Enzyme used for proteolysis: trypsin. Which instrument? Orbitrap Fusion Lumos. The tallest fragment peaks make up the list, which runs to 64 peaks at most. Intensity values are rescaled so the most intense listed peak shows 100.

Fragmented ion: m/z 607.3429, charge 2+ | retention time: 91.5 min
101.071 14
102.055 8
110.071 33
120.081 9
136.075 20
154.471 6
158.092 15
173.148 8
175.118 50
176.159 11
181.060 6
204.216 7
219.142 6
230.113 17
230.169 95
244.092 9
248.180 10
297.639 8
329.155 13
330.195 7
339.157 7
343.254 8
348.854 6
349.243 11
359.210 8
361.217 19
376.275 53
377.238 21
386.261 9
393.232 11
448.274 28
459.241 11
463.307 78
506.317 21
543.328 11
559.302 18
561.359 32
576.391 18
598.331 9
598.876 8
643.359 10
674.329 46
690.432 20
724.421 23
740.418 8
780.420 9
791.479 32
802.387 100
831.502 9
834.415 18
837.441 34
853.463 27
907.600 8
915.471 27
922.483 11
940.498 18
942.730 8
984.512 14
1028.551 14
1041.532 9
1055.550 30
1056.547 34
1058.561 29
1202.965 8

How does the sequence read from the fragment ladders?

The 2+ precursor at m/z 607.3429 corresponds to a neutral mass of 1212.671 Da.

y ladder as read from the C-terminus, with water plus a proton (19.018) as the base:
y1 175.118: +156.100 = R
y? 361.217: +186.099 = a gap (could be W, or S + V, in either order)
y? 837.441: +476.224 = residues not identified by this step
Step from the final y ion to the whole peptide (MH+): 376.24 = F with the terminal +229.16

From the N-terminus, the b series, with one proton (1.007) as its origin:
b1 377.238: +376.231 = F with the terminal +229.16
b2 448.274: +71.036 = A
b3 561.359: +113.085 = L/I
b4 724.421: +163.062 = Y
b5 853.463: +129.042 = E
b6 940.498: +87.035 = S
Remainder from the last b ion to MH+ minus water: 255.17 = a gap (could be R + V, in either order)

Between the cleavages of b 940.498 and y 175.118, by the precursor mass: 99.07 = V

The spectrum is assigned to [TMT6plex]-FAIYESVR, calculated mass 1212.671 Da. Telling L from I takes more than these masses.

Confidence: high
Annotation: 102.06 imm E | 120.08 imm F | 136.08 imm Y | 158.09 y1-NH3 | 175.12 y1 | 230.17 intact tag | 349.24 a1 | 361.22 y3 | 377.24 b1 | 448.27 b2 | 561.36 b3 | 598.33 precursor-H2O 2+ | 724.42 b4 | 837.44 y7 | 853.46 b5 | 922.48 b6-H2O | 940.50 b6
Probable second peptide in the scan: [TMT6plex]-SNQDQILTNLSK[TMT6plex] (3+, m/z 607.02): 376.28 y1 | 463.31 y2 | 559.30 b3 | 576.39 y3 | 674.33 b4 | 690.43 y4 | 791.48 y5 | 802.39 b5 | 915.47 b6 | 1028.55 b7